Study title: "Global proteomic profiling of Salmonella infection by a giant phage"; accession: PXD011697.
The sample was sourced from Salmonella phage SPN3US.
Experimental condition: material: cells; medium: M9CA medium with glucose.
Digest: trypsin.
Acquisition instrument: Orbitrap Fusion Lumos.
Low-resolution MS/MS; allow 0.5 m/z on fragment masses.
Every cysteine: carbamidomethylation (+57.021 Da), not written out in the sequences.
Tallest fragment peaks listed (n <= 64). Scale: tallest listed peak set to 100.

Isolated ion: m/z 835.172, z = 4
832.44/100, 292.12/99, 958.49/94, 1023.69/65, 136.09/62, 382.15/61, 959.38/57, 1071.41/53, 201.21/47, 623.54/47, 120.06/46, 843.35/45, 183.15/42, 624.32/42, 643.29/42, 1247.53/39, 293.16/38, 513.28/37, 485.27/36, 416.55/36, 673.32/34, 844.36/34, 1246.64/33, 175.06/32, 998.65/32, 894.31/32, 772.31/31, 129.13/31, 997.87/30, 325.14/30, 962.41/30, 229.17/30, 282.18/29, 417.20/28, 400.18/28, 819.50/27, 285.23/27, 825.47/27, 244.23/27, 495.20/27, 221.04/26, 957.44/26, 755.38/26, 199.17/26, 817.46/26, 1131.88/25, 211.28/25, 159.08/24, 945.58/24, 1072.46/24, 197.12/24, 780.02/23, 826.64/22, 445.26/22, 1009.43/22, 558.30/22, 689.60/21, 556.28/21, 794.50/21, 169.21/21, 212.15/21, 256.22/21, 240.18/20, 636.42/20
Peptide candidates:
* EVNGLPLAYLDSAASAQKPNQVIDAESAFYR	0.99
Molecular formula: C148H229N39O49
Matched intensity: 42%
Cleavages seen: 17 of 30
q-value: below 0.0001
Residues whose order the peaks leave open: E1-V2, N3-G4, P6-A8, L10-S12, S15-Q17, K18-V22, F29-Y30
Peak labels: 958.49 is y8, 136.09 is imm. Y, 382.15 is b4-H2O, 959.38 is y8 M+1, 1071.41 is y9, 120.06 is imm. F, 843.35 is y7, 643.29 is y5, 513.28 is b5, 485.27 is y3, 175.06 is y1, 772.31 is y6, 997.87 is y18^2, 325.14 is b3-H2O, 962.41 is y17^2, 229.17 is b2, 400.18 is b4, 819.50 is y14^2, 495.20 is b5-H2O, 957.44 is b9, 755.38 is y13^2 or y6-NH3, 1072.46 is y9 M+1, 689.60 is y19^3, 556.28 is y4, 794.50 is b8